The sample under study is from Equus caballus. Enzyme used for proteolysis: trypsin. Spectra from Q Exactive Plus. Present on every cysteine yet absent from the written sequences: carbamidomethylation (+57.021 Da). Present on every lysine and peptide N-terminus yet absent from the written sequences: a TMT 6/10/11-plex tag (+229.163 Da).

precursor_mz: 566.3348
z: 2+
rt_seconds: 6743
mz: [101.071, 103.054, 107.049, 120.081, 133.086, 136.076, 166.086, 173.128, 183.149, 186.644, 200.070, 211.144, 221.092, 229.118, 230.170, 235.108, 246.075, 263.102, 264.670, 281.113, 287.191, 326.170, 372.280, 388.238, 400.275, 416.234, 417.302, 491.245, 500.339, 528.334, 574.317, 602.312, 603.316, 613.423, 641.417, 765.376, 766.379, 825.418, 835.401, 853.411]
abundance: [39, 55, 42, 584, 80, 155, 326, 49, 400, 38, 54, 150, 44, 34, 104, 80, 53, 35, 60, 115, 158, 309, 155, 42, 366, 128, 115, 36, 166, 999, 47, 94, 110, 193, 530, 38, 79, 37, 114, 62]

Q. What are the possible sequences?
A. GIQLPLDF
Match confidence: confident

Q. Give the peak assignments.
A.
  101.071 imm(Q)
  120.081 imm(F)
  166.086 y1
  183.149 internal LP-CO
  211.144 internal LP
  229.118 internal LD
  230.170 cleaved tag
  263.102 y2-H2O
  281.113 y2
  287.191 b1
  326.170 internal PLD
  372.280 a2
  400.275 b2
  491.245 y4
  500.339 a3
  528.334 b3
  613.423 a4
  641.417 b4